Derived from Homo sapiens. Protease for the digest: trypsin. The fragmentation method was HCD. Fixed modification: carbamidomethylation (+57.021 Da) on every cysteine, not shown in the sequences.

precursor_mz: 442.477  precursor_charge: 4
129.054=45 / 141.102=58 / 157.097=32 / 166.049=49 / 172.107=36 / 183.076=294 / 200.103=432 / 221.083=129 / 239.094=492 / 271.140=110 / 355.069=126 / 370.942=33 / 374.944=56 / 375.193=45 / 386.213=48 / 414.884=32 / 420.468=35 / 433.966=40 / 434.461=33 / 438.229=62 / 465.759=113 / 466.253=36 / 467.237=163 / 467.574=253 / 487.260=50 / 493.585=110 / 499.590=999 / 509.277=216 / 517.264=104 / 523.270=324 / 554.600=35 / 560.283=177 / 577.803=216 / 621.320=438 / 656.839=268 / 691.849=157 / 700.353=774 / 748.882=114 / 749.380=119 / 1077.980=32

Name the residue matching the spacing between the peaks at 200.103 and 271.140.
Gap: 71.037 | Match: alanine (A) | Residue mass: 71.037

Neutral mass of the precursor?
M = (m/z − 1.00728) × 4 = 1765.879 Da.

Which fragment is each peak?
y4 487.260
y8++ 465.759
y9++ 509.277
y10++ 577.803
y11++ 621.320
y12++ 656.839
y12+++ 438.229
y13++ 700.353
y13+++ 467.237
y14++ 748.882
y14+++ 499.590
y14++++ 374.944
y15+++ 523.270
b2 200.103
b3 271.140
b2-NH3 183.076
a2 172.107
y14++++ iso1 375.193
y13+++ iso1 467.574
y14++ iso1 749.380

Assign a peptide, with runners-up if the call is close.
1. AQAPSASHSSSLRPSQR (confident, 99%)